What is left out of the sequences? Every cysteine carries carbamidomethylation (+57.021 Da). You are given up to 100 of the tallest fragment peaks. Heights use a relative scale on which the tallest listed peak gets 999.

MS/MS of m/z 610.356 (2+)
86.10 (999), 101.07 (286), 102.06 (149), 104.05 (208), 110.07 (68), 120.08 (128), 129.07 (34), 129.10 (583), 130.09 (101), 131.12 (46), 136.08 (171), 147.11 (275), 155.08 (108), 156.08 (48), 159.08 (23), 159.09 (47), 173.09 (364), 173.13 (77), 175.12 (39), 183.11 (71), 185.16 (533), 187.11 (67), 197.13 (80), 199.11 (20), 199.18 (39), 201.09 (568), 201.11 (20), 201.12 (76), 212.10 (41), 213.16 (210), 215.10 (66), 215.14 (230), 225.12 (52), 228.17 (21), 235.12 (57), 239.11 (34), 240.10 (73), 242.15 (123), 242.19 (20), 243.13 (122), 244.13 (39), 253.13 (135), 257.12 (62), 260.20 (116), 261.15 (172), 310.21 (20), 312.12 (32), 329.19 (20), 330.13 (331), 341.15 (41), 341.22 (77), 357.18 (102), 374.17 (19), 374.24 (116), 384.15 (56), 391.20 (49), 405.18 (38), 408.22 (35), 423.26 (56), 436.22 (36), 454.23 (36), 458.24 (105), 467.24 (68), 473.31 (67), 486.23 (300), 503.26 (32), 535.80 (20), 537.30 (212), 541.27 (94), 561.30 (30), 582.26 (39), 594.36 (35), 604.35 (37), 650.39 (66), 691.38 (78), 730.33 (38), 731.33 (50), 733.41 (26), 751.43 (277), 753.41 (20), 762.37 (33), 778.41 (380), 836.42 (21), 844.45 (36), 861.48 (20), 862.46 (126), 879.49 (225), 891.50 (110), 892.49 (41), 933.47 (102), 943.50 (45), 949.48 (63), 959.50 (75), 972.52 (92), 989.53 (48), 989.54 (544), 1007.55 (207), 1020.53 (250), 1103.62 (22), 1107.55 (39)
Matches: {"VLQQTINYLK": 0.99}
Mods: none
Chemical formula: C56H94N14O16
Matched intensity: 44%
Bonds covered: 8 of 9
Source protein: Importin N-terminal domain-containing protein (NEMVEDRAFT_v1g177781, A7RH01)
Organism: Nematostella vectensis
Observed mass: 1218.697 Da
Interpreted peaks: 147.11 is y1 | 260.20 is y2 | 423.26 is y3 | 537.30 is y4 | 650.39 is y5 | 751.43 is y6 | 879.49 is y7 | 1007.55 is y8 | 213.16 is b2 | 341.22 is b3 | 129.10 is y1-H2O | 130.09 is y1-NH3 | 242.19 is y2-H2O | 861.48 is y7-H2O | 862.46 is y7-NH3 | 989.54 is y8-H2O | 943.50 is b8-NH3 | 185.16 is a2 | 391.20 is internal-INY | 86.10 is immonium L/I | 101.07 is immonium Q | 136.08 is immonium Y

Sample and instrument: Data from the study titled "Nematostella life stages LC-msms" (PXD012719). Sample species: Nematostella vectensis. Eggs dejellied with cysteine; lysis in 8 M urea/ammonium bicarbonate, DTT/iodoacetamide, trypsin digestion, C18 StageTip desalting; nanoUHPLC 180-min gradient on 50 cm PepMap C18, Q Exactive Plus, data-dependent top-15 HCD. The digestion used trypsin. Fragment peaks have been charge-reduced to 1+ wherever their charge could be determined.